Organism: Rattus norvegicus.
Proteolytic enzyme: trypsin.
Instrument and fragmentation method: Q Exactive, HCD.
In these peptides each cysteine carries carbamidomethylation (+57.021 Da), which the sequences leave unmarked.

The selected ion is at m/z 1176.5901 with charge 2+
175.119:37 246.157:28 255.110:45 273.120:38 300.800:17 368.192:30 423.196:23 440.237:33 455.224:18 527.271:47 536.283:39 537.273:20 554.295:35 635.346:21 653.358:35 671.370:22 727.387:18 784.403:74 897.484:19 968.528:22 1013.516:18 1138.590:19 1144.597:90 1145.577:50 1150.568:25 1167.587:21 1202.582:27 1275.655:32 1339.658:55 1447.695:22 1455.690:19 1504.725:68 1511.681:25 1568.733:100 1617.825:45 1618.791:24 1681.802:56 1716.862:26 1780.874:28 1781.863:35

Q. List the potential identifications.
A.
1. NGTISVVLGGDHSM(ox)AIGSISGHAR, probability 99%

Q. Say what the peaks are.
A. 175.119: y1 | 246.157: y2 | 255.110: b3-H2O | 273.120: b3 | 368.192: b4-H2O | 440.237: y4 | 455.224: b5-H2O | 527.271: y5 | 554.295: b6-H2O | 653.358: b7-H2O | 671.370: b7 | 727.387: y7 | 784.403: y8 | 897.484: y9 | 968.528: y10 | 1013.516: b11 | 1138.590: y12-CH4SO | 1144.597: p-CH4SO^2 | 1150.568: b12 | 1167.587: p-H2O^2 | 1202.582: y12 | 1275.655: y13-CH4SO | 1339.658: y13 | 1447.695: y15-CH4SO | 1455.690: b15 | 1504.725: y16-CH4SO | 1511.681: y15 | 1568.733: y16 | 1681.802: y17 | 1780.874: y18 | 1781.863: y18+i

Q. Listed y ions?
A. y1, y2, y4, y5, y7, y8, y9, y10, y12, y13, y15, y16, y17 and y18.

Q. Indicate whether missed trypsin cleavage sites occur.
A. No missed sites.

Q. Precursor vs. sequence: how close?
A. The calculated value is m/z 1176.5899, and the resulting error is +0.2 ppm.